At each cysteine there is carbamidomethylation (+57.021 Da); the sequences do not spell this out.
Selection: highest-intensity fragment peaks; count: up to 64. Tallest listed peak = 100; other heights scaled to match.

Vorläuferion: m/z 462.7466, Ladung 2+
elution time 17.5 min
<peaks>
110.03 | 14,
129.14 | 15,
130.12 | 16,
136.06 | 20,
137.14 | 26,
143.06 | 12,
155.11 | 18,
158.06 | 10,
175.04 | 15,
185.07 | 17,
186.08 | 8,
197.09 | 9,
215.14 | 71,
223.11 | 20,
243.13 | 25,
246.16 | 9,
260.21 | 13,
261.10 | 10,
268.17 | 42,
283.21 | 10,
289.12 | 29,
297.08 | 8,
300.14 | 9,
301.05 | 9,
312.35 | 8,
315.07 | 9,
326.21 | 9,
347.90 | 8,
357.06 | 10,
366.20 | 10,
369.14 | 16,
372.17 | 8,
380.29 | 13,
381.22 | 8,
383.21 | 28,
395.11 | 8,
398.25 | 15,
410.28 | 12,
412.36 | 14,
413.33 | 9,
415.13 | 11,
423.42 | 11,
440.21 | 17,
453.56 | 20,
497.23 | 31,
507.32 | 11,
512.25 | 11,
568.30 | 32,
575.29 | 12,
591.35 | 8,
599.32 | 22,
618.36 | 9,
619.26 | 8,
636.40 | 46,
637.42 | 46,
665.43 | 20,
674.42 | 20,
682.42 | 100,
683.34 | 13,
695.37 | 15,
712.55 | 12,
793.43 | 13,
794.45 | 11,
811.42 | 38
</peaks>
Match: LENAGGDLK[+8.0142] (prob. 99%)
Mods: a heavy SILAC label on K9 | Molecular formula: C32[13C]6H65N9[15N]2O15 | Theoretical neutral mass: 923.4804 Da | Error: -1.9 ppm | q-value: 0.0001 | Protein match: GMP synthase [glutamine-hydrolyzing] (GMPS, P49915) | Residues: 10-18 | Organism: Homo sapiens | Observed mass: 923.479 Da
Labelled peaks:
<peaks>
110.03 | 14 <?>,
129.14 | 15 <?>,
130.12 | 16 <?>,
136.06 | 20 <?>,
137.14 | 26 <y_1-H2O+>,
143.06 | 12 <?>,
155.11 | 18 <y_1+>,
158.06 | 10 <?>,
175.04 | 15 <?>,
185.07 | 17 <?>,
186.08 | 8 <?>,
197.09 | 9 <?>,
215.14 | 71 <a_2+>,
223.11 | 20 <?>,
243.13 | 25 <b_2+>,
246.16 | 9 <?>,
260.21 | 13 <?>,
261.10 | 10 <?>,
268.17 | 42 <y_2+>,
283.21 | 10 <?>,
289.12 | 29 <?>,
297.08 | 8 <?>,
300.14 | 9 <?>,
301.05 | 9 <?>,
312.35 | 8 <?>,
315.07 | 9 <?>,
326.21 | 9 <?>,
347.90 | 8 <?>,
357.06 | 10 <b_3+>,
366.20 | 10 <y_3-NH3+>,
369.14 | 16 <?>,
372.17 | 8 <?>,
380.29 | 13 <?>,
381.22 | 8 <?>,
383.21 | 28 <y_3+>,
395.11 | 8 <?>,
398.25 | 15 <?>,
410.28 | 12 <?>,
412.36 | 14 <?>,
413.33 | 9 <?>,
415.13 | 11 <?>,
423.42 | 11 <?>,
440.21 | 17 <y_4+>,
453.56 | 20 <?>,
497.23 | 31 <y_5+>,
507.32 | 11 <?>,
512.25 | 11 <?>,
568.30 | 32 <y_6+>,
575.29 | 12 <?>,
591.35 | 8 <?>,
599.32 | 22 <?>,
618.36 | 9 <?>,
619.26 | 8 <?>,
636.40 | 46 <?>,
637.42 | 46 <?>,
665.43 | 20 <?>,
674.42 | 20 <?>,
682.42 | 100 <y_7+>,
683.34 | 13 <y_7+ iso1>,
695.37 | 15 <?>,
712.55 | 12 <?>,
793.43 | 13 <?>,
794.45 | 11 <?>,
811.42 | 38 <y_8+>
</peaks>

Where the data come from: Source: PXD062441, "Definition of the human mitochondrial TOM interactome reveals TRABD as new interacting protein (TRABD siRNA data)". The specimen is from Homo sapiens. The study maps the human mitochondrial TOM complex interactome and identifies TRABD as a new interactor. In this dataset, HEK293 cells were treated with TRABD siRNA or non-targeting siRNA, SILAC labelled, and lysates were mixed to measure the effect of TRABD knockdown on the cellular proteome, in four biological replicates with a label switch. Experimental condition: strain: HEK293 Flp-In T-REx; material: whole cell lysate; medium: SILAC DMEM high glucose with 10% dialyzed FBS; time: 72 h after siRNA transfection; silac mix: TRABD siRNA versus non-targeting siRNA. The proteins were cleaved with trypsin. Fragmentation was carried out by HCD, with Orbitrap Ascend as the instrument. Fragment tolerance: 0.5 m/z.